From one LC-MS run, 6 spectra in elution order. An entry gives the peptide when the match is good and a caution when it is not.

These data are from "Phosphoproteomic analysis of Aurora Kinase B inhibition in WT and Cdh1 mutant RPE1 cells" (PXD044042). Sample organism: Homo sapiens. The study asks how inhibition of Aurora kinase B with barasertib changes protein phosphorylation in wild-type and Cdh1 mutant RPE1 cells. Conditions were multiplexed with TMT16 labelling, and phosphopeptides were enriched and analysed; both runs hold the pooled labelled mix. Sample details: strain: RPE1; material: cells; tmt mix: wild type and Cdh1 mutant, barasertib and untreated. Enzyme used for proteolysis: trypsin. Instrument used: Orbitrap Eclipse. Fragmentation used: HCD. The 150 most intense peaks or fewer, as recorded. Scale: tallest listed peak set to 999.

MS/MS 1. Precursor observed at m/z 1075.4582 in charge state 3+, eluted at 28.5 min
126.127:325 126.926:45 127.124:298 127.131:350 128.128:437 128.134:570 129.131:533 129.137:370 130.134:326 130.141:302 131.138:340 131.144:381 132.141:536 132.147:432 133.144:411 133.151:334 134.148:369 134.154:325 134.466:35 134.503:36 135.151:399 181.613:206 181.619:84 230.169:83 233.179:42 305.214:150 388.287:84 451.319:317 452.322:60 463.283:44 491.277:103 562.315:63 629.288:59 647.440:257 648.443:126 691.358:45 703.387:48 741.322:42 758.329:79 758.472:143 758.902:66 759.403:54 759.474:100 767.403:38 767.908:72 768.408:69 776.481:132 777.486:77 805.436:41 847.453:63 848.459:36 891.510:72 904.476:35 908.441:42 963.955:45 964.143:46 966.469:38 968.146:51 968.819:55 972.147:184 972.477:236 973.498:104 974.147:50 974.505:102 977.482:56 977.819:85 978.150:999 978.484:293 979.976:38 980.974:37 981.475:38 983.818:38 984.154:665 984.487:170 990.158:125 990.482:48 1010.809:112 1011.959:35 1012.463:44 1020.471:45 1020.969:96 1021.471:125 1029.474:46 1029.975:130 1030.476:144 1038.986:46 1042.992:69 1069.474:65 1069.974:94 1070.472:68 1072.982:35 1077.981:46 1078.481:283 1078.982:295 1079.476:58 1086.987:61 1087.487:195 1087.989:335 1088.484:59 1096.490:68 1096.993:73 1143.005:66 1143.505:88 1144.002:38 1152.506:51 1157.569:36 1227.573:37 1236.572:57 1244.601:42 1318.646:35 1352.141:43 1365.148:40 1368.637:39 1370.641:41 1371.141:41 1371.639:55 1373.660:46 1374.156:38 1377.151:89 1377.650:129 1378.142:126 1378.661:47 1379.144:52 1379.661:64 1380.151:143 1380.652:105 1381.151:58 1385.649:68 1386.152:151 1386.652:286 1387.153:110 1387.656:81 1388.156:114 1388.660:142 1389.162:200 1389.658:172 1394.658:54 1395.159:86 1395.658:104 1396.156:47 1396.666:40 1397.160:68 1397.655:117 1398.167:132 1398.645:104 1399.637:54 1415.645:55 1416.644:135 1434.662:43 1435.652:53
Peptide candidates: {"(+304.21)-GEAERGS(+79.97)GGS(+79.97)S(+79.97)GDELREDDEPVK(+304.21)": "90%"}
Monoisotopic mass: 3223.3606 Da; Share of listed intensity explained: 45%; Protein's organism: Homo sapiens; Precursor neutral mass: 3223.353 Da; Order not fixed by the main ion series: G1-E2, S7-D13, E14-D18, P21-V22
Peak annotations: 126.127 tag reporter, 127.124 tag reporter, 127.131 tag reporter, 128.128 tag reporter, 128.134 tag reporter, 129.131 tag reporter, 129.137 tag reporter, 130.134 tag reporter, 130.141 tag reporter, 131.138 tag reporter, 131.144 tag reporter, 132.141 tag reporter, 132.147 tag reporter, 133.144 tag reporter, 133.151 tag reporter, 134.148 tag reporter, 134.154 tag reporter, 135.151 tag reporter, 305.214 intact tag, 451.319 y(1), 452.322 y(1) 13C, 463.283 a(2), 491.277 b(2), 562.315 b(3), 647.440 y(3), 648.443 y(3) 13C, 691.358 b(4), 758.472 y(4)-H2O, 759.474 y(4)-H2O 13C, 767.403 y(10) 2+, 776.481 y(4), 777.486 y(4) 13C, 847.453 b(5), 848.459 b(5) 13C, 891.510 y(5), 904.476 b(6), 973.498 b(7)-H3PO4, 974.505 b(7)-H3PO4 13C

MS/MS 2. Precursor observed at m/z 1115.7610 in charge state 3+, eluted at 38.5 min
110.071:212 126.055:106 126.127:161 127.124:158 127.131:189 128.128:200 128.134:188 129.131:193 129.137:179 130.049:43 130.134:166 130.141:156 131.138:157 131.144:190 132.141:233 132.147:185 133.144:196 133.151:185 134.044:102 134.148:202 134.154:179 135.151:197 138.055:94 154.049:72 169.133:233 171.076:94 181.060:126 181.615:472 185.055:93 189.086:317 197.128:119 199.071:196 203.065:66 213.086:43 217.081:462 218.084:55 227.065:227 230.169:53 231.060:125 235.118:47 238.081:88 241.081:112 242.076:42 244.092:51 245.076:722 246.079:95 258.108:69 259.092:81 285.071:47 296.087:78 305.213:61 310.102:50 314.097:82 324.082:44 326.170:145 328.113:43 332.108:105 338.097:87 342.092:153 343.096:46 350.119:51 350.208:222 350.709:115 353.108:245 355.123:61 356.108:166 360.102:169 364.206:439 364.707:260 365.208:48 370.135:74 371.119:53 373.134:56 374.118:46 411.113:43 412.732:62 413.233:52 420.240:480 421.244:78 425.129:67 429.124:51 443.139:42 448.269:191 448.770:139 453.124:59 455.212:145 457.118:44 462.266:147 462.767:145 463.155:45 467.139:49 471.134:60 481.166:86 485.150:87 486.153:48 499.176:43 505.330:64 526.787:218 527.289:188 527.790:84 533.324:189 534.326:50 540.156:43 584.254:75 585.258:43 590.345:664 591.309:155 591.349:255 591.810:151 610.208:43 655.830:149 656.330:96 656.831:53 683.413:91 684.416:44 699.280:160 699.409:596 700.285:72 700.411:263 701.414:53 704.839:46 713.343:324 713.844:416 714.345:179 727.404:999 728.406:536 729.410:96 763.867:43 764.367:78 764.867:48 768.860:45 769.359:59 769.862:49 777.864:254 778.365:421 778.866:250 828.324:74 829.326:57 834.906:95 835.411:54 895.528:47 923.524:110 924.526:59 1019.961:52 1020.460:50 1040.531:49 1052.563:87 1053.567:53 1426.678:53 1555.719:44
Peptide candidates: {"(+304.21)-DLGHPVEEEDELES(+79.97)GDQEDEDDESED": "75%", "(+304.21)-DLGHPVEEEDELESGDQEDEDDES(+79.97)ED": "15%"}
Protein's organism: Homo sapiens; Precursor neutral mass: 3344.261 Da
Peak annotations under the best match: 110.071 imm. H, 126.127 tag reporter, 127.124 tag reporter, 127.131 tag reporter, 128.128 tag reporter, 128.134 tag reporter, 129.131 tag reporter, 129.137 tag reporter, 130.134 tag reporter, 130.141 tag reporter, 131.138 tag reporter, 131.144 tag reporter, 132.141 tag reporter, 132.147 tag reporter, 133.144 tag reporter, 133.151 tag reporter, 134.148 tag reporter, 134.154 tag reporter, 135.151 tag reporter, 245.076 y(2)-H2O, 246.079 y(2)-H2O 13C, 305.213 intact tag, 326.170 int(PVE), 332.108 y(3)-H2O, 342.092 int(DED-H2O), 343.096 int(DED-H2O) 13C, 350.119 y(3), 355.123 int(DQE-H2O), 356.108 int(EED-H2O), 360.102 int(DED), 364.206 b(4) 2+, 364.707 b(4) 2+ 13C, 365.208 b(4) 2+ 13C2, 373.134 int(DQE), 374.118 int(EED), 412.732 b(5) 2+, 413.233 b(5) 2+ 13C, 420.240 b(1), 421.244 b(1) 13C, 455.212 int(PVEE), 462.266 b(6) 2+, 462.767 b(6) 2+ 13C, 505.330 a(2), 526.787 b(7) 2+, 527.289 b(7) 2+ 13C, 527.790 b(7) 2+ 13C2, 533.324 b(2), 534.326 b(2) 13C, 584.254 int(PVEEE), 585.258 int(PVEEE) 13C, 590.345 b(3), 591.309 b(8) 2+, 591.349 b(3) 13C, 591.810 b(8) 2+ 13C, 655.830 b(9) 2+, 656.330 b(9) 2+ 13C, 656.831 b(9) 2+ 13C2, 699.280 int(PVEEED), 699.409 a(4), 700.285 int(PVEEED) 13C, 700.411 a(4) 13C, 701.414 a(4) 13C2, 713.343 b(10) 2+, 713.844 b(10) 2+ 13C, 714.345 b(10) 2+ 13C2, 727.404 b(4), 728.406 b(4) 13C, 729.410 b(4) 13C2, 768.860 b(11)-H2O 2+, 769.359 b(11)-H2O 2+ 13C, 769.862 b(11)-H2O 2+ 13C2, 777.864 b(11) 2+, 778.365 b(11) 2+ 13C, 778.866 b(11) 2+ 13C2, 895.528 a(6), 923.524 b(6), 924.526 b(6) 13C, 1052.563 b(7), 1053.567 b(7) 13C

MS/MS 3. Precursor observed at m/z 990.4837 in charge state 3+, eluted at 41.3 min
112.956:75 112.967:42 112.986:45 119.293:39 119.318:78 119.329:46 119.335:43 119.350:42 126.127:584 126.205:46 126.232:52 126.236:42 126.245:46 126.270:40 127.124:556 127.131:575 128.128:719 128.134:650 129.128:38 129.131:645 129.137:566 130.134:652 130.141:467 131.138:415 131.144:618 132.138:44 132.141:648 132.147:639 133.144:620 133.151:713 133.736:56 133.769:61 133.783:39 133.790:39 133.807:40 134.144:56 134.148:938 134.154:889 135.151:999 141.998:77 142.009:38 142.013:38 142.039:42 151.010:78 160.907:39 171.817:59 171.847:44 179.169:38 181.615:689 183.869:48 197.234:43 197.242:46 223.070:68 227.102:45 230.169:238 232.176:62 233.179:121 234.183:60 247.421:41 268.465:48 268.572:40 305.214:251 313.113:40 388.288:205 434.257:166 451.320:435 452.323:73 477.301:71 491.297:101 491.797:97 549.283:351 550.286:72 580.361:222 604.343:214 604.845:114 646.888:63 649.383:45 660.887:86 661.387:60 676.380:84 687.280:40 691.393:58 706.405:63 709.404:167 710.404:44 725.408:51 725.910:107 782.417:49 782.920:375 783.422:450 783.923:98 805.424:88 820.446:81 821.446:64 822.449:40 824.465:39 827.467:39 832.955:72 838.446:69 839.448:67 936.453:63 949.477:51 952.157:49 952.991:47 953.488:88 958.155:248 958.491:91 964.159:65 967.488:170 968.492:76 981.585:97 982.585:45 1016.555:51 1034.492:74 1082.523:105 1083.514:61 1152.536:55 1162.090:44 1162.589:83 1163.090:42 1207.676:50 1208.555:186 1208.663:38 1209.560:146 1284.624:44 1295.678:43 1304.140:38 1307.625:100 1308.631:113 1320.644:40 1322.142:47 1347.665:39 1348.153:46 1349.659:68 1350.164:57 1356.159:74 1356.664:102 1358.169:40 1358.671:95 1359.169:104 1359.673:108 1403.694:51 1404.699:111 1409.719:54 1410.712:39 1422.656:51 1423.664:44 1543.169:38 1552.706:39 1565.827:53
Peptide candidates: {"(+304.21)-EDK(+304.21)PEIEDVGS(+79.97)DEEEEK(+304.21)": "99%"}
Monoisotopic mass: 2968.4260 Da; Share of listed intensity explained: 74%; Protein's organism: Homo sapiens; Precursor neutral mass: 2968.429 Da; Order not fixed by the main ion series: P4-E5, V9-S11
Peak annotations: 126.127 tag reporter, 127.124 tag reporter, 127.131 tag reporter, 128.128 tag reporter, 128.134 tag reporter, 129.128 tag reporter, 129.131 tag reporter, 129.137 tag reporter, 130.134 tag reporter, 130.141 tag reporter, 131.138 tag reporter, 131.144 tag reporter, 132.138 tag reporter, 132.141 tag reporter, 132.147 tag reporter, 133.144 tag reporter, 133.151 tag reporter, 134.144 tag reporter, 134.148 tag reporter, 134.154 tag reporter, 135.151 tag reporter, 305.214 intact tag, 434.257 b(1), 451.320 y(1), 452.323 y(1) 13C, 491.297 b(3) 2+, 491.797 b(3) 2+ 13C, 549.283 b(2), 550.286 b(2) 13C, 580.361 y(2), 604.343 b(5) 2+, 604.845 b(5) 2+ 13C, 660.887 b(6) 2+, 661.387 b(6) 2+ 13C, 691.393 y(3)-H2O, 709.404 y(3), 710.404 y(3) 13C, 725.408 b(7) 2+, 782.920 b(8) 2+, 783.422 b(8) 2+ 13C, 783.923 b(8) 2+ 13C2, 838.446 y(4), 839.448 y(4) 13C, 949.477 y(5)-H2O, 952.991 b(12)-H3PO4 2+, 953.488 b(12)-H3PO4 2+ 13C, 967.488 y(5), 968.492 y(5) 13C, 981.585 b(3), 982.585 b(3) 13C, 1082.523 y(6), 1162.090 y(15)-H3PO4 2+, 1162.589 y(15)-H3PO4 2+ 13C, 1163.090 y(15)-H3PO4 2+ 13C2, 1207.676 b(5), 1208.555 y(8)-H3PO4, 1209.560 y(8)-H3PO4 13C, 1307.625 y(9)-H3PO4, 1308.631 y(9)-H3PO4 13C, 1422.656 y(10)-H3PO4, 1423.664 y(10)-H3PO4 13C

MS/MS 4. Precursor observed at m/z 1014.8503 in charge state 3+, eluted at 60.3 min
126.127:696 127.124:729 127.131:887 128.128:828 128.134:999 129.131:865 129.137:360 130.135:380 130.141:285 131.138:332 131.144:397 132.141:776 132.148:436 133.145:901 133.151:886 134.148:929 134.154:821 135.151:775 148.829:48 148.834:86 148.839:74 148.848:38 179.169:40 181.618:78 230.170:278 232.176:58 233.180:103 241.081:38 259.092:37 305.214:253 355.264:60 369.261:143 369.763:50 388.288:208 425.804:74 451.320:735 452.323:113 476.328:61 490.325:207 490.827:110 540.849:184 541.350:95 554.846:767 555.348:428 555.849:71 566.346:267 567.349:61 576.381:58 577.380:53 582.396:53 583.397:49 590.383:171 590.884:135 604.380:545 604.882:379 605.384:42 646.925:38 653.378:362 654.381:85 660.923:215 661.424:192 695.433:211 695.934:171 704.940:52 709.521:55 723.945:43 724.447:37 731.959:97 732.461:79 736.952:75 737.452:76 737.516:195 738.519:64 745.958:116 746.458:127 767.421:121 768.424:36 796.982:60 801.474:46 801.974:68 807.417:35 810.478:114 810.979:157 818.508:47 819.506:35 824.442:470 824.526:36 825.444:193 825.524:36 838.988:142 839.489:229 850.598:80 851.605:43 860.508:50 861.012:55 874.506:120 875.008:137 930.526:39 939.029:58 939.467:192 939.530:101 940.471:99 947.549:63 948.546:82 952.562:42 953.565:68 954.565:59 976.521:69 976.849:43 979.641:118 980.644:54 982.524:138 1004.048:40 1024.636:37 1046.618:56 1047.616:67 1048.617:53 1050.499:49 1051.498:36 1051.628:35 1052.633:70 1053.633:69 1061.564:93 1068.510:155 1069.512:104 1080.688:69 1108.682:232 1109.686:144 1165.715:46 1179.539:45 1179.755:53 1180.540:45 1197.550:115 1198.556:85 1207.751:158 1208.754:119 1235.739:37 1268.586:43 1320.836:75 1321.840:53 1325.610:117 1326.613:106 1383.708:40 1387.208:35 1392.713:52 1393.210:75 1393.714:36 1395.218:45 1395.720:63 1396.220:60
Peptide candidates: {"(+304.21)-K(+304.21)LEEVLST(+79.97)EGAEEN(+0.98)GNSDK(+304.21)": "90%"}
Monoisotopic mass: 3041.5264 Da; Share of listed intensity explained: 84%; Protein's organism: Homo sapiens; Precursor neutral mass: 3041.529 Da; Order not fixed by the main ion series: S7-E9
Peak annotations: 126.127 tag reporter, 127.124 tag reporter, 127.131 tag reporter, 128.128 tag reporter, 128.134 tag reporter, 129.131 tag reporter, 129.137 tag reporter, 130.135 tag reporter, 130.141 tag reporter, 131.138 tag reporter, 131.144 tag reporter, 132.141 tag reporter, 132.148 tag reporter, 133.145 tag reporter, 133.151 tag reporter, 134.148 tag reporter, 134.154 tag reporter, 135.151 tag reporter, 241.081 int(EE-H2O), 259.092 int(EE), 305.214 intact tag, 369.261 b(1) 2+, 369.763 b(1) 2+ 13C, 425.804 b(2) 2+, 451.320 y(1), 452.323 y(1) 13C, 490.325 b(3) 2+, 490.827 b(3) 2+ 13C, 554.846 b(4) 2+, 555.348 b(4) 2+ 13C, 555.849 b(4) 2+ 13C2, 566.346 y(2), 567.349 y(2) 13C, 604.380 b(5) 2+, 604.882 b(5) 2+ 13C, 605.384 b(5) 2+ 13C2, 653.378 y(3), 654.381 y(3) 13C, 660.923 b(6) 2+, 661.424 b(6) 2+ 13C, 695.433 b(7)-H2O 2+, 695.934 b(7)-H2O 2+ 13C, 709.521 a(1), 737.516 b(1), 738.519 b(1) 13C, 745.958 b(8)-H3PO4 2+, 746.458 b(8)-H3PO4 2+ 13C, 767.421 y(4), 768.424 y(4) 13C, 807.417 y(5)-NH3, 810.478 b(9)-H3PO4 2+, 810.979 b(9)-H3PO4 2+ 13C, 824.442 y(5), 825.444 y(5) 13C, 838.988 b(10)-H3PO4 2+, 839.489 b(10)-H3PO4 2+ 13C, 850.598 b(2), 851.605 b(2) 13C, 874.506 b(11)-H3PO4 2+, 875.008 b(11)-H3PO4 2+ 13C, 939.029 b(12)-H3PO4 2+, 939.467 y(6), 939.530 b(12)-H3PO4 2+ 13C, 940.471 y(6) 13C, 979.641 b(3), 980.644 b(3) 13C, 1050.499 y(7)-H2O, 1051.498 y(7)-H2O 13C, 1068.510 y(7), 1069.512 y(7) 13C, 1080.688 a(4), 1108.682 b(4), 1109.686 b(4) 13C, 1179.539 y(8)-H2O, 1179.755 a(5), 1180.540 y(8)-H2O 13C, 1197.550 y(8), 1198.556 y(8) 13C, 1207.751 b(5), 1208.754 b(5) 13C, 1268.586 y(9), 1320.836 b(6), 1321.840 b(6) 13C, 1325.610 y(10), 1326.613 y(10) 13C

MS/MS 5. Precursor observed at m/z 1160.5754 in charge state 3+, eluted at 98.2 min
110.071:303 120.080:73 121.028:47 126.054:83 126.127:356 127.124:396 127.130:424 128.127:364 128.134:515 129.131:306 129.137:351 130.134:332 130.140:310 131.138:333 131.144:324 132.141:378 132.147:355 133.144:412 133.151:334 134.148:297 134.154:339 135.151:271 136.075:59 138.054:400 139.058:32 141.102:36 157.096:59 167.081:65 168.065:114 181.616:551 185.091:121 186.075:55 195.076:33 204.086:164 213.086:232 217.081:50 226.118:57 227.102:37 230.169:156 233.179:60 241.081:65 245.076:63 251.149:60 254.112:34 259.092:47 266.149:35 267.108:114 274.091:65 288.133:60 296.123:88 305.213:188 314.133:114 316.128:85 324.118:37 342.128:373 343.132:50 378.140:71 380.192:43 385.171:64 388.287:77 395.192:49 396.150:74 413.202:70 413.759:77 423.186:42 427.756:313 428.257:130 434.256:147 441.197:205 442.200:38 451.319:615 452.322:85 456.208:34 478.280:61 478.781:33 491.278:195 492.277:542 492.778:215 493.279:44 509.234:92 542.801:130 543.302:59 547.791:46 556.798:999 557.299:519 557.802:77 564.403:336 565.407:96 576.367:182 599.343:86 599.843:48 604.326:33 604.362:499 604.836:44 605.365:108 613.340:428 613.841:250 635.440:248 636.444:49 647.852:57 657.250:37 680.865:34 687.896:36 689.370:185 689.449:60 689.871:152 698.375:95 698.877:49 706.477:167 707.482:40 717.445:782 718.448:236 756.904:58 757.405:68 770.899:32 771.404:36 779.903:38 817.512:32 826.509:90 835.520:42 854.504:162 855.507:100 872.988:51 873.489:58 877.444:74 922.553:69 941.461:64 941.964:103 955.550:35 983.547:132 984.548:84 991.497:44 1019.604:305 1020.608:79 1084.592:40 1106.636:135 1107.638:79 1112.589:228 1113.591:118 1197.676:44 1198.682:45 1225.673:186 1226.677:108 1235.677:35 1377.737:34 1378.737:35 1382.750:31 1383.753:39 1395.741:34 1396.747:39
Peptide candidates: {"(+304.21)-EGILHEELS(+79.97)TYPDEVFESPSEAALK(+304.21) as its M+1 isotope": "90%", "(+304.21)-EGILHEELST(+79.97)YPDEVFESPSEAALK(+304.21) as its M+1 isotope": "5%"}
Monoisotopic mass: 3477.7090 Da; Share of listed intensity explained: 83%; Protein's organism: Homo sapiens; Precursor neutral mass: 3478.704 Da (M+1 peak); Order not fixed by the main ion series: S9-V15
Peak annotations under the best match: 110.071 imm. H, 120.080 imm. F, 126.127 tag reporter, 127.124 tag reporter, 127.130 tag reporter, 128.127 tag reporter, 128.134 tag reporter, 129.131 tag reporter, 129.137 tag reporter, 130.134 tag reporter, 130.140 tag reporter, 131.138 tag reporter, 131.144 tag reporter, 132.141 tag reporter, 132.147 tag reporter, 133.144 tag reporter, 133.151 tag reporter, 134.148 tag reporter, 134.154 tag reporter, 135.151 tag reporter, 136.075 imm. Y, 157.096 int(SP-CO), 167.081 int(SP-H2O), 185.091 int(SP), 213.086 int(PD), 217.081 int(ES), 241.081 int(EE-H2O), 245.076 int(DE), 251.149 int(LH), 259.092 int(EE), 267.108 int(HE), 296.123 int(ESP-H2O), 305.213 intact tag, 314.133 int(ESP), 324.118 int(PDE-H2O), 342.128 int(PDE), 343.132 int(PDE) 13C, 378.140 int(HEE-H2O), 380.192 int(LHE), 385.171 int(PSEA), 396.150 int(HEE), 427.756 b(5) 2+, 428.257 b(5) 2+ 13C, 434.256 b(1), 441.197 int(PDEV), 442.200 int(PDEV) 13C, 451.319 y(1), 452.322 y(1) 13C, 456.208 int(PSEAA), 491.278 b(2), 492.277 b(6) 2+, 492.778 b(6) 2+ 13C, 493.279 int(ILHE), 509.234 int(LHEE), 547.791 b(7)-H2O 2+, 556.798 b(7) 2+, 557.299 b(7) 2+ 13C, 557.802 b(7) 2+ 13C2, 564.403 y(2), 565.407 y(2) 13C, 576.367 a(3), 604.362 b(3), 605.365 b(3) 13C, 613.340 b(8) 2+, 613.841 b(8) 2+ 13C, 635.440 y(3), 636.444 y(3) 13C, 647.852 b(9)-H3PO4 2+, 689.449 y(4)-NH3, 698.375 b(10)-H3PO4 2+, 698.877 b(10)-H3PO4 2+ 13C, 706.477 y(4), 707.482 y(4) 13C, 717.445 b(4), 718.448 b(4) 13C, 779.903 b(11)-H3PO4 2+, 817.512 y(5)-H2O, 826.509 a(5), 835.520 y(5), 854.504 b(5), 855.507 b(5) 13C, 922.553 y(6), 955.550 a(6), 983.547 b(6), 984.548 b(6) 13C, 1019.604 y(7), 1020.608 y(7) 13C, 1084.592 a(7), 1106.636 y(8), 1107.638 y(8) 13C, 1112.589 b(7), 1113.591 b(7) 13C, 1197.676 a(8), 1198.682 a(8) 13C, 1225.673 b(8), 1226.677 b(8) 13C, 1235.677 y(9), 1382.750 y(10), 1383.753 y(10) 13C, 1395.741 b(10)-H3PO4, 1396.747 b(10)-H3PO4 13C

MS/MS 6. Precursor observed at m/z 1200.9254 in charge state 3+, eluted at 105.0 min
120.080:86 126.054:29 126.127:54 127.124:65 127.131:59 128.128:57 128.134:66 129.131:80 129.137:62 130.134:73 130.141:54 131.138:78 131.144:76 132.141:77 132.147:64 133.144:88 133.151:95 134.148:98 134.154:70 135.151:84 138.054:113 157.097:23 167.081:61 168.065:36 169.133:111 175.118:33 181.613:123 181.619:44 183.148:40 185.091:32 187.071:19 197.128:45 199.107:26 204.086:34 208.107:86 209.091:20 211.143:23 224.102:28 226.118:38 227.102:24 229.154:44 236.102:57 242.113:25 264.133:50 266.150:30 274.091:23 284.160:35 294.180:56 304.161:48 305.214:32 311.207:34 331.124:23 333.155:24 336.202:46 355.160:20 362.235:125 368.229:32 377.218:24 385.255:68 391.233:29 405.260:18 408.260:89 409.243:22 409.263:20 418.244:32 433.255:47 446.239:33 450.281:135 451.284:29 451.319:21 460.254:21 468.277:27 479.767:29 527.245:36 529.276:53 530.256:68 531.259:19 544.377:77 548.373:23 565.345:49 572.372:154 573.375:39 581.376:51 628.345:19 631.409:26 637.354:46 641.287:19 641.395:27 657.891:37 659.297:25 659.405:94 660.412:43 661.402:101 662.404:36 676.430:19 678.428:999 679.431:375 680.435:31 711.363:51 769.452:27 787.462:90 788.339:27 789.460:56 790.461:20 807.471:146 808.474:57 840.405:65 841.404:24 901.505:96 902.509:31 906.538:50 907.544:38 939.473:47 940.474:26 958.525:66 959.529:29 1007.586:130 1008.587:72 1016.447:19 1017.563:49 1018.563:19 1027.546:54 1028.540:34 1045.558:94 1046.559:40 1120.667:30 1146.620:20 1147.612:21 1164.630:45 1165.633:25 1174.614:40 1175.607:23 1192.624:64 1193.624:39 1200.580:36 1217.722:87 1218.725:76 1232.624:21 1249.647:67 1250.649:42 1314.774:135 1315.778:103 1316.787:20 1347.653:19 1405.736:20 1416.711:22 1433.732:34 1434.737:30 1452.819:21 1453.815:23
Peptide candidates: {"(+304.21)-GPLSQNGSFGPSPVSGGEC(+57.02)S(+79.97)PPLTVEPPVRPL": "85%", "(+304.21)-GPLSQNGSFGPSPVS(+79.97)GGEC(+57.02)SPPLTVEPPVRPL": "10%"}
Monoisotopic mass: 3599.7656 Da; Share of listed intensity explained: 77%; Protein's organism: Homo sapiens; Precursor neutral mass: 3599.754 Da; Order not fixed by the main ion series: P2-L3, P11-S12, P13-S20, P28-V29, P31-L32
Peak annotations under the best match: 120.080 imm. F, 126.127 tag reporter, 127.124 tag reporter, 127.131 tag reporter, 128.128 tag reporter, 128.134 tag reporter, 129.131 tag reporter, 129.137 tag reporter, 130.134 tag reporter, 130.141 tag reporter, 131.138 tag reporter, 131.144 tag reporter, 132.141 tag reporter, 132.147 tag reporter, 133.144 tag reporter, 133.151 tag reporter, 134.148 tag reporter, 134.154 tag reporter, 135.151 tag reporter, 157.097 int(PS-CO), 167.081 int(PS-H2O), 169.133 int(PV-CO), 185.091 int(PS), 187.071 int(GE), 197.128 int(PV), 199.107 int(EP-CO), 209.091 int(EP-H2O), 211.143 y(2)-H2O, 224.102 int(GPS-H2O), 227.102 int(EP), 229.154 y(2), 242.113 int(GPS), 266.150 int(SPV-H2O), 284.160 int(SPV), 294.180 int(PPV), 305.214 intact tag, 331.124 int(SGGE), 362.235 b(1), 368.229 y(3)-NH3, 385.255 y(3), 409.243 int(PPLT), 450.281 int(PPVR), 451.284 int(PPVR) 13C, 527.245 int(PVSGGE), 544.377 a(3), 572.372 b(3), 573.375 b(3) 13C, 581.376 y(5), 631.409 a(4), 637.354 int(PPLTVE), 641.395 b(4)-H2O, 657.891 y(12) 2+, 659.405 b(4), 660.412 b(4) 13C, 661.402 y(6)-NH3, 662.404 y(6)-NH3 13C, 678.428 y(6), 679.431 y(6) 13C, 680.435 y(6) 13C2, 769.452 b(5)-H2O, 787.462 b(5), 789.460 y(7)-H2O, 790.461 y(7)-H2O 13C, 807.471 y(7), 808.474 y(7) 13C, 901.505 b(6), 902.509 b(6) 13C, 906.538 y(8), 907.544 y(8) 13C, 958.525 b(7), 959.529 b(7) 13C, 1007.586 y(9), 1008.587 y(9) 13C, 1017.563 a(8), 1018.563 a(8) 13C, 1027.546 b(8)-H2O, 1028.540 b(8)-H2O 13C, 1045.558 b(8), 1046.559 b(8) 13C, 1120.667 y(10), 1164.630 a(9), 1165.633 a(9) 13C, 1174.614 b(9)-H2O, 1175.607 b(9)-H2O 13C, 1192.624 b(9), 1193.624 b(9) 13C, 1217.722 y(11), 1218.725 y(11) 13C, 1232.624 b(10)-NH3, 1249.647 b(10), 1250.649 b(10) 13C, 1314.774 y(12), 1315.778 y(12) 13C, 1316.787 y(12) 13C2, 1405.736 a(12), 1416.711 b(12)-NH3, 1433.732 b(12), 1434.737 b(12) 13C